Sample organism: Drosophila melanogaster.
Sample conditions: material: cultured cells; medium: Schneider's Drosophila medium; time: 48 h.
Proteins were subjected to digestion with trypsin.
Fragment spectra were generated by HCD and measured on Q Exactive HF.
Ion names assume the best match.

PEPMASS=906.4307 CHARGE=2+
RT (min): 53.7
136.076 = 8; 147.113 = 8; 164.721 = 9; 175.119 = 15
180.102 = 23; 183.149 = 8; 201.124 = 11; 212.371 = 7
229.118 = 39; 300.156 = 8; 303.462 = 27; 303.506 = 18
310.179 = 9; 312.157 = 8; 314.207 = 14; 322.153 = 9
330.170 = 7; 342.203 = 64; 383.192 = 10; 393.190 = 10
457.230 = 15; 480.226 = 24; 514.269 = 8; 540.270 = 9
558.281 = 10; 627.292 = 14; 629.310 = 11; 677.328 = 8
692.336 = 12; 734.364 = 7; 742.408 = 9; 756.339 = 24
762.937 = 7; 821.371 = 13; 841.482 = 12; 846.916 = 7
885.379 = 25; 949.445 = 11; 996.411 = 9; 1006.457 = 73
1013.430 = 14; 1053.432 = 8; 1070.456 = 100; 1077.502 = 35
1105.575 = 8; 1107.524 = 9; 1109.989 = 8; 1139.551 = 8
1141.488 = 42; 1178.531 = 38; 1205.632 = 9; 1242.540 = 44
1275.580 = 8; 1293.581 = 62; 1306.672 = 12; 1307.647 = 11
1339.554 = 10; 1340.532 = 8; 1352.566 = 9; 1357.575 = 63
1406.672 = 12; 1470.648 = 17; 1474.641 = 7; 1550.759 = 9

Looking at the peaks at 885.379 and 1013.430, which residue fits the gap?
The spacing of 128.051 matches glutamine (Q), whose residue mass is 128.059.

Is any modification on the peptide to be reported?
Yes. To report: oxidation on M15.

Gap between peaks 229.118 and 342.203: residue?
Observed difference: 113.085. Matching residue: leucine or isoleucine (L/I). Residue mass: 113.084.

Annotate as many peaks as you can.
y_1+ 175.12; y_2+ 322.15; y_3+ 393.19; y_4+ 480.23; y_5+ 627.29; y_6+ 756.34; y_7+ 885.38; y_8+ 1013.43; y_9+ 1070.46; y_10+ 1141.49; y_11+ 1242.54; y_12+ 1357.58; y_13+ 1470.65; b_2+ 229.12; b_3+ 342.20; b_7+ 742.41; y_6-CH4SO+ 692.34; y_8-NH3+ 996.41; y_9-CH4SO+ 1006.46; y_9-NH3+ 1053.43; y_10-CH4SO+ 1077.50; y_12-H2O+ 1339.55; y_12-NH3+ 1340.53; a_2+ 201.12; a_3+ 314.21; int. DILD 457.23

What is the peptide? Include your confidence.
LDILDTAGQEEFSAM(+15.99)R
Reliability: very high, 99%

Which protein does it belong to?
Ras-like protein 2 (Ras64B, P04388), residues 55 to 70.

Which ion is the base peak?
The peak at m/z 1070.456 comes from y_9+, that is, the last 9 residues (GQEEFSAMR), charge 1+.

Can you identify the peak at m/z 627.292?
m/z 627.292 represents y_5+, namely the last 5 residues (FSAMR), charge 1+.

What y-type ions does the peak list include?
y1, y2, y3, y4, y5, y6, y7, y8, y9, y10, y11, y12 and y13.